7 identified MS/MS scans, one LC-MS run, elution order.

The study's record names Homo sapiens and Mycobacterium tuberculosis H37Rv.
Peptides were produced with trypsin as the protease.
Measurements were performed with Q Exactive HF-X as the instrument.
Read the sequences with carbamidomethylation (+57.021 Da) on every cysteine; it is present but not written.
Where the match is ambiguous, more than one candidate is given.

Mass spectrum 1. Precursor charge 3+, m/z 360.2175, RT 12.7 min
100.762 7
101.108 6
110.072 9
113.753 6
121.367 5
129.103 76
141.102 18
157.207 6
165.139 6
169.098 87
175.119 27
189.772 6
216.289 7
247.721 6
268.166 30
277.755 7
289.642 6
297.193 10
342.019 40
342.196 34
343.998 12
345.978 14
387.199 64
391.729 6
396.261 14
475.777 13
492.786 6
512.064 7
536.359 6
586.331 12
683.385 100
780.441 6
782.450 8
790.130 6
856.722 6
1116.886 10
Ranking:
1) KPAVPAKPDR [0.99]
Theoretical neutral mass: 1077.6295 Da
Marked peaks:
100.762 7 unknown
101.108 6 a1
110.072 9 unknown
113.753 6 unknown
121.367 5 unknown
129.103 76 unknown
141.102 18 internal-PA-CO
157.207 6 unknown
165.139 6 unknown
169.098 87 internal-PA
175.119 27 y1
189.772 6 unknown
216.289 7 unknown
247.721 6 unknown
268.166 30 internal-PAV
277.755 7 unknown
289.642 6 unknown
297.193 10 b3
342.019 40 unknown
342.196 34 y6++
343.998 12 unknown
345.978 14 unknown
387.199 64 y3
391.729 6 y7++
396.261 14 b4
475.777 13 y9++
492.786 6 unknown
512.064 7 unknown
536.359 6 unknown
586.331 12 y5
683.385 100 y6
780.441 6 unknown
782.450 8 y7
790.130 6 unknown
856.722 6 unknown
1116.886 10 unknown

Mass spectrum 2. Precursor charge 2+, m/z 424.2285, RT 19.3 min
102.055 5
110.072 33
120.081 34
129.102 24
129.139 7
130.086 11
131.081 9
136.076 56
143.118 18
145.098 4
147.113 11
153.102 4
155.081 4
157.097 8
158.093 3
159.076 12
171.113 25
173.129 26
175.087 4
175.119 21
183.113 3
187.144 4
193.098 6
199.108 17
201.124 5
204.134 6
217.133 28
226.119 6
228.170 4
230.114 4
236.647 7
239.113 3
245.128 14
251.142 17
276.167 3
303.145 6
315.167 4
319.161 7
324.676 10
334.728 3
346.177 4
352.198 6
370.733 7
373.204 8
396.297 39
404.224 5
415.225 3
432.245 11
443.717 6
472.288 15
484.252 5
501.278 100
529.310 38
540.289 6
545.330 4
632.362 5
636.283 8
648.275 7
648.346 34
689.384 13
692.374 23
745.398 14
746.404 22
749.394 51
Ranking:
1) TGGSILGDK [0.90]
Theoretical neutral mass: 846.4447 Da
Marked peaks:
102.055 5 unknown
110.072 33 unknown
120.081 34 unknown
129.102 24 y1-H2O
129.139 7 unknown
130.086 11 y1-NH3
131.081 9 a2
136.076 56 unknown
143.118 18 unknown
145.098 4 unknown
147.113 11 y1
153.102 4 unknown
155.081 4 unknown
157.097 8 unknown
158.093 3 unknown
159.076 12 b2
171.113 25 unknown
173.129 26 unknown
175.087 4 unknown
175.119 21 unknown
183.113 3 unknown
187.144 4 unknown
193.098 6 unknown
199.108 17 unknown
201.124 5 unknown
204.134 6 unknown
217.133 28 unknown
226.119 6 unknown
228.170 4 unknown
230.114 4 unknown
236.647 7 unknown
239.113 3 unknown
245.128 14 unknown
251.142 17 unknown
276.167 3 unknown
303.145 6 unknown
315.167 4 unknown
319.161 7 y3
324.676 10 unknown
334.728 3 unknown
346.177 4 unknown
352.198 6 unknown
370.733 7 unknown
373.204 8 unknown
396.297 39 unknown
404.224 5 unknown
415.225 3 precursor-H2O++
432.245 11 y4
443.717 6 unknown
472.288 15 unknown
484.252 5 unknown
501.278 100 unknown
529.310 38 unknown
540.289 6 unknown
545.330 4 y5
632.362 5 y6
636.283 8 unknown
648.275 7 unknown
648.346 34 unknown
689.384 13 y7
692.374 23 unknown
745.398 14 unknown
746.404 22 y8
749.394 51 unknown

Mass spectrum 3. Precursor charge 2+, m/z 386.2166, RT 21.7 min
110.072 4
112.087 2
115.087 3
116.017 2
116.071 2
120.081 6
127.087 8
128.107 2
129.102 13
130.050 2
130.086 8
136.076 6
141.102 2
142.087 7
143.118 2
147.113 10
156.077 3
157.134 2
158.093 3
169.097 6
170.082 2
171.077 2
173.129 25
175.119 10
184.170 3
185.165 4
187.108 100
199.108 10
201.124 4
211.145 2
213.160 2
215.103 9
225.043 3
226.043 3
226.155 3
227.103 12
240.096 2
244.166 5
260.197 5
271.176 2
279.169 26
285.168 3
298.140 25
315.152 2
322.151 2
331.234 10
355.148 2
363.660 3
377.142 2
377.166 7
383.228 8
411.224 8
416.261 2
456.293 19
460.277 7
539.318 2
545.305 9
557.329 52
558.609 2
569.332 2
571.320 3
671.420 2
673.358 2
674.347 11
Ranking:
1) DVPEALK [0.98]
Theoretical neutral mass: 770.4174 Da
Marked peaks:
110.072 4 unknown
112.087 2 unknown
115.087 3 unknown
116.017 2 unknown
116.071 2 unknown
120.081 6 unknown
127.087 8 unknown
128.107 2 unknown
129.102 13 y1-H2O
130.050 2 unknown
130.086 8 y1-NH3
136.076 6 unknown
141.102 2 unknown
142.087 7 unknown
143.118 2 unknown
147.113 10 y1
156.077 3 unknown
157.134 2 unknown
158.093 3 unknown
169.097 6 unknown
170.082 2 unknown
171.077 2 unknown
173.129 25 unknown
175.119 10 unknown
184.170 3 unknown
185.165 4 unknown
187.108 100 a2
199.108 10 internal-PE-CO
201.124 4 unknown
211.145 2 unknown
213.160 2 unknown
215.103 9 b2
225.043 3 unknown
226.043 3 unknown
226.155 3 unknown
227.103 12 internal-PE
240.096 2 unknown
244.166 5 unknown
260.197 5 y2
271.176 2 unknown
279.169 26 y5++
285.168 3 unknown
298.140 25 internal-PEA
315.152 2 unknown
322.151 2 unknown
331.234 10 y3
355.148 2 unknown
363.660 3 unknown
377.142 2 unknown
377.166 7 unknown
383.228 8 unknown
411.224 8 internal-PEAL
416.261 2 unknown
456.293 19 unknown
460.277 7 y4
539.318 2 y5-H2O
545.305 9 unknown
557.329 52 y5
558.609 2 unknown
569.332 2 unknown
571.320 3 unknown
671.420 2 unknown
673.358 2 unknown
674.347 11 unknown

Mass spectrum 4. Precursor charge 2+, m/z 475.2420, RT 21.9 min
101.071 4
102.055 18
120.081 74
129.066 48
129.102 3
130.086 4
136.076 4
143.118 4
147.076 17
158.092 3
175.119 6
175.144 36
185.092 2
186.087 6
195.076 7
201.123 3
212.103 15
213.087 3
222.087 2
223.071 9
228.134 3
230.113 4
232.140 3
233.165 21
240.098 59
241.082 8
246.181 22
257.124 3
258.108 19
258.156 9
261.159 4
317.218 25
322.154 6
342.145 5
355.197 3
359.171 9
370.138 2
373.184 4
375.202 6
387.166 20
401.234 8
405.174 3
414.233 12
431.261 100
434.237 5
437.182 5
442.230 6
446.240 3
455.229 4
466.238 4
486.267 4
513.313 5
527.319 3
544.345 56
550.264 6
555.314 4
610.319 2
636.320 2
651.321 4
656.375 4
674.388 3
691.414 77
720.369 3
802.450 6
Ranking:
1) QTGLLDM(+15.99)R [0.90]
Theoretical neutral mass: 948.4699 Da
Marked peaks:
101.071 4 a1
102.055 18 unknown
120.081 74 unknown
129.066 48 unknown
129.102 3 unknown
130.086 4 unknown
136.076 4 unknown
143.118 4 unknown
147.076 17 unknown
158.092 3 y1-NH3
175.119 6 y1
175.144 36 unknown
185.092 2 unknown
186.087 6 unknown
195.076 7 unknown
201.123 3 unknown
212.103 15 b2-H2O
213.087 3 b2-NH3
222.087 2 unknown
223.071 9 unknown
228.134 3 unknown
230.113 4 b2
232.140 3 unknown
233.165 21 unknown
240.098 59 unknown
241.082 8 unknown
246.181 22 unknown
257.124 3 unknown
258.108 19 unknown
258.156 9 y2-CH4SO
261.159 4 unknown
317.218 25 unknown
322.154 6 y2
342.145 5 unknown
355.197 3 unknown
359.171 9 unknown
370.138 2 unknown
373.184 4 y3-CH4SO
375.202 6 unknown
387.166 20 unknown
401.234 8 unknown
405.174 3 unknown
414.233 12 unknown
431.261 100 unknown
434.237 5 unknown
437.182 5 y3
442.230 6 unknown
446.240 3 unknown
455.229 4 unknown
466.238 4 precursor-H2O++
486.267 4 y4-CH4SO
513.313 5 unknown
527.319 3 unknown
544.345 56 unknown
550.264 6 y4
555.314 4 unknown
610.319 2 b6-H2O
636.320 2 unknown
651.321 4 unknown
656.375 4 y6-CH4SO
674.388 3 unknown
691.414 77 unknown
720.369 3 y6
802.450 6 unknown

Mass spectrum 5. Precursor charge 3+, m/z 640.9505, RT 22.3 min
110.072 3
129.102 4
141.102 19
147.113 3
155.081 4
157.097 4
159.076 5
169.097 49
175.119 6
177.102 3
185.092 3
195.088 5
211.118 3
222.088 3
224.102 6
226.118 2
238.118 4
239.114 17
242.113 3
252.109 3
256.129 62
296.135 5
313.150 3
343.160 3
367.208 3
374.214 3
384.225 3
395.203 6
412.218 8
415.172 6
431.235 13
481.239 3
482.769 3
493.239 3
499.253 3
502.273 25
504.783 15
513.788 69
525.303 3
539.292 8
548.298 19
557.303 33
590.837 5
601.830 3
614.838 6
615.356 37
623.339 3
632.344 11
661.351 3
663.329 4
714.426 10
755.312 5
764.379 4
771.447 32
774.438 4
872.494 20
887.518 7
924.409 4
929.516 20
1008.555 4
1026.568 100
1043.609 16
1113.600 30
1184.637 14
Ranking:
1) NHYPQDLECTAQESTK [0.90]
Theoretical neutral mass: 1919.8320 Da
Marked peaks:
110.072 3 immonium H
129.102 4 y1-H2O
141.102 19 unknown
147.113 3 y1
155.081 4 unknown
157.097 4 unknown
159.076 5 unknown
169.097 49 unknown
175.119 6 unknown
177.102 3 unknown
185.092 3 unknown
195.088 5 unknown
211.118 3 unknown
222.088 3 unknown
224.102 6 unknown
226.118 2 unknown
238.118 4 unknown
239.114 17 unknown
242.113 3 unknown
252.109 3 b2
256.129 62 unknown
296.135 5 unknown
313.150 3 unknown
343.160 3 unknown
367.208 3 unknown
374.214 3 unknown
384.225 3 unknown
395.203 6 unknown
412.218 8 unknown
415.172 6 b3
431.235 13 unknown
481.239 3 unknown
482.769 3 unknown
493.239 3 unknown
499.253 3 unknown
502.273 25 unknown
504.783 15 unknown
513.788 69 unknown
525.303 3 unknown
539.292 8 unknown
548.298 19 unknown
557.303 33 unknown
590.837 5 unknown
601.830 3 unknown
614.838 6 unknown
615.356 37 unknown
623.339 3 unknown
632.344 11 unknown
661.351 3 unknown
663.329 4 y6
714.426 10 unknown
755.312 5 b6
764.379 4 y7
771.447 32 unknown
774.438 4 unknown
872.494 20 unknown
887.518 7 unknown
924.409 4 y8
929.516 20 unknown
1008.555 4 unknown
1026.568 100 unknown
1043.609 16 unknown
1113.600 30 unknown
1184.637 14 unknown

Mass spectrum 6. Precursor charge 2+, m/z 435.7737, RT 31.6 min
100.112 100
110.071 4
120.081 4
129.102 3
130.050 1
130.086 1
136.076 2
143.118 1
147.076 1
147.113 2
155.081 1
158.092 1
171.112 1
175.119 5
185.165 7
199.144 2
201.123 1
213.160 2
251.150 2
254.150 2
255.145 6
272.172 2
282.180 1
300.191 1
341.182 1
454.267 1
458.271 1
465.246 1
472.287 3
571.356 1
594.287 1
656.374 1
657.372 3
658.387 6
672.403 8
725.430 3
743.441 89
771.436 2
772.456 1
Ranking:
1) LVSVSPLR [0.85]
2) LVSVSLPR [0.05]
These differ by one swap of neighbours.
Theoretical neutral mass: 869.5335 Da
Marked peaks (top candidate):
100.112 100 unknown
110.071 4 unknown
120.081 4 unknown
129.102 3 unknown
130.050 1 unknown
130.086 1 unknown
136.076 2 unknown
143.118 1 unknown
147.076 1 unknown
147.113 2 unknown
155.081 1 unknown
158.092 1 y1-NH3
171.112 1 unknown
175.119 5 y1
185.165 7 a2
199.144 2 unknown
201.123 1 unknown
213.160 2 b2
251.150 2 unknown
254.150 2 unknown
255.145 6 unknown
272.172 2 unknown
282.180 1 b3-H2O
300.191 1 b3
341.182 1 unknown
454.267 1 unknown
458.271 1 unknown
465.246 1 unknown
472.287 3 y4
571.356 1 y5
594.287 1 unknown
656.374 1 unknown
657.372 3 unknown
658.387 6 y6
672.403 8 unknown
725.430 3 unknown
743.441 89 unknown
771.436 2 unknown
772.456 1 unknown

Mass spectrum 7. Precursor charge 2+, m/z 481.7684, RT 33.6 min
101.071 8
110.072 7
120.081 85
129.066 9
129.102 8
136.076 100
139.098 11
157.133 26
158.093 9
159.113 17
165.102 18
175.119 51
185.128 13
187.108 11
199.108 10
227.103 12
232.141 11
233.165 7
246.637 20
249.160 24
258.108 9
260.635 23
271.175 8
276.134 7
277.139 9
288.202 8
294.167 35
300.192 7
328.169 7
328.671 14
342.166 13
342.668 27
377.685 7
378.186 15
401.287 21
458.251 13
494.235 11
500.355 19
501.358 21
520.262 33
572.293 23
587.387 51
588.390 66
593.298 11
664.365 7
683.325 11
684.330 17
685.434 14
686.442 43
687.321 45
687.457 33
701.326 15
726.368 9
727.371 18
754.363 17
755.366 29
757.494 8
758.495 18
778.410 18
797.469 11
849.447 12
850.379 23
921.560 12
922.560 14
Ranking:
1) LANADFLAK [0.90]
Theoretical neutral mass: 961.5233 Da
Marked peaks:
101.071 8 unknown
110.072 7 unknown
120.081 85 immonium F
129.066 9 unknown
129.102 8 y1-H2O
136.076 100 unknown
139.098 11 unknown
157.133 26 a2
158.093 9 unknown
159.113 17 unknown
165.102 18 unknown
175.119 51 unknown
185.128 13 b2
187.108 11 unknown
199.108 10 unknown
227.103 12 unknown
232.141 11 unknown
233.165 7 unknown
246.637 20 unknown
249.160 24 unknown
258.108 9 unknown
260.635 23 unknown
271.175 8 a3
276.134 7 unknown
277.139 9 unknown
288.202 8 unknown
294.167 35 unknown
300.192 7 unknown
328.169 7 unknown
328.671 14 unknown
342.166 13 unknown
342.668 27 unknown
377.685 7 unknown
378.186 15 unknown
401.287 21 unknown
458.251 13 unknown
494.235 11 unknown
500.355 19 unknown
501.358 21 unknown
520.262 33 unknown
572.293 23 unknown
587.387 51 unknown
588.390 66 unknown
593.298 11 unknown
664.365 7 y6
683.325 11 unknown
684.330 17 unknown
685.434 14 unknown
686.442 43 unknown
687.321 45 unknown
687.457 33 unknown
701.326 15 unknown
726.368 9 unknown
727.371 18 b7-H2O
754.363 17 unknown
755.366 29 unknown
757.494 8 unknown
758.495 18 unknown
778.410 18 y7
797.469 11 unknown
849.447 12 y8
850.379 23 unknown
921.560 12 unknown
922.560 14 unknown
Probably co-isolated: RHPEYAVSVLLR, 3+, precursor 480.61. Ions: y1 175.119, y2 288.202, b2 294.167, y3 401.287, y4 500.355, b4 520.262, y5 587.387, b5 683.325, b6 754.363, y7 757.494